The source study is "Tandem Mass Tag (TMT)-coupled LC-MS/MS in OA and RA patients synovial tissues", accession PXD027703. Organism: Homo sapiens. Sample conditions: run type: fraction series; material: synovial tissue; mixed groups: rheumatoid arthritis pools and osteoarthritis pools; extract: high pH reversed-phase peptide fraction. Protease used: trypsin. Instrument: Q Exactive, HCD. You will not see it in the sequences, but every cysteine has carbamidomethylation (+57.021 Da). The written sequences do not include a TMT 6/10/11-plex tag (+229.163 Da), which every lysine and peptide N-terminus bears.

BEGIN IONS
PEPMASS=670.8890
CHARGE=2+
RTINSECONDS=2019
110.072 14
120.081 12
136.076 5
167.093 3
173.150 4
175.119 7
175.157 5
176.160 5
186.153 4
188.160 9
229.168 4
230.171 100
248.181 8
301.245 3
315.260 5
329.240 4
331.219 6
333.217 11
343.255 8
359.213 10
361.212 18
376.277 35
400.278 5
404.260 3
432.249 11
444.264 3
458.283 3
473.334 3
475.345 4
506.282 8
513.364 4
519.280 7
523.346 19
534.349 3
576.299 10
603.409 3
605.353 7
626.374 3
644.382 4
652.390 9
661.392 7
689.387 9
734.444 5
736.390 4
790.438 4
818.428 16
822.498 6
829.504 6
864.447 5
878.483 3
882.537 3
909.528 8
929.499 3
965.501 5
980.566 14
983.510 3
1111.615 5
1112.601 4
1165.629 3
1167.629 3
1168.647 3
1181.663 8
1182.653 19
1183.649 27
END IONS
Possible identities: {"MASGLEFK": "99%"}
Mods: only the fixed ones
Chemical formula: C55[13C]8H103N11[15N]2O16S
Theoretical neutral mass: 1339.7576 Da
Precursor error: +4.4 ppm
Backbone bonds with an ion: 7 of 7
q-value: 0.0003
Protein: Thromboxane-A synthase (TBXAS1, P24557)
Species: Homo sapiens
Observed mass: 1339.763 Da
Order not fixed by the main ion series: none
Marked peaks:
ion	m/z
intact tag	230.171
y1	376.277
y2	523.346
b1	361.212
b6	818.428
y7	980.566
immonium F	120.081
a1	333.217
b2	432.249
b4	576.299
b5	689.387
y3	652.390
y6	909.528
a5	661.392
b3	519.280
y5	822.498
b7	965.501
a6	790.438